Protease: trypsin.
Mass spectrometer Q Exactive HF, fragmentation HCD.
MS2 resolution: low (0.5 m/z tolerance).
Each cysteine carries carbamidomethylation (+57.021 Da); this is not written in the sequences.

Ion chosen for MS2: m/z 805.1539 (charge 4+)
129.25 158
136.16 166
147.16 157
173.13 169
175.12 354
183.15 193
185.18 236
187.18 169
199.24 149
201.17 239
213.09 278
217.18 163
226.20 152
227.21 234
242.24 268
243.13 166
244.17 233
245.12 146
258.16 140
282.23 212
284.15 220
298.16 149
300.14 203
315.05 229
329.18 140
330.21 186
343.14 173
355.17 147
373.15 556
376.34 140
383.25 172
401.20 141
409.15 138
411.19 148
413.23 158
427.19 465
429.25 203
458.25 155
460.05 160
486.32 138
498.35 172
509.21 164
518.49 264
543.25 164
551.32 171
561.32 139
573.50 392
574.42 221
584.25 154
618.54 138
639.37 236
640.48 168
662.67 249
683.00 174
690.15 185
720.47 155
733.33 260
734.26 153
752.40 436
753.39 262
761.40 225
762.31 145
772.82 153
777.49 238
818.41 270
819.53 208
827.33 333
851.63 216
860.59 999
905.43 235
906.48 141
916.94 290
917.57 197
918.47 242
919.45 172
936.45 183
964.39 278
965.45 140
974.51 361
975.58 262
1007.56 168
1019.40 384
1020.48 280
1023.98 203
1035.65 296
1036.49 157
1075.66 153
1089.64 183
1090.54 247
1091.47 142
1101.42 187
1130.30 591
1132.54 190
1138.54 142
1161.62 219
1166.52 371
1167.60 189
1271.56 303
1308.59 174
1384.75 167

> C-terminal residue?
Residue: arginine (R).

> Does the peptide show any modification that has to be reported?
No, none to report.

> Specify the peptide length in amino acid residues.
Peptide length = 29 residues.

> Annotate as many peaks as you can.
| m/z | ion |
|---|---|
| 175.12 | y1 |
| 690.15 | y6 |
| 827.33 | y7 |
| 964.39 | y8 |
| 1101.42 | y9 |
| 1271.56 | y11 |
| 1384.75 | y12 |
| 860.59 | y15(2+) |
| 916.94 | y16(2+) |
| 1023.98 | y18(2+) |
| 1130.30 | y20(2+) |
| 752.40 | b21(3+) |
| 330.21 | b3-18 |
| 458.25 | b4-18 |
| 974.51 | y17(2+) or b18(2+) |
| 965.45 | y8+i |

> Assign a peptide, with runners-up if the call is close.
FSLQGELLAPDVDLPTHLGLHHHGEEAER (99%)

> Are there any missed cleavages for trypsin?
None present.

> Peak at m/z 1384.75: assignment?
Peak m/z 1384.75 -> y12: the last 12 residues (LGLHHHGEEAER), charge 1+.

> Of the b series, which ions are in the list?
b21.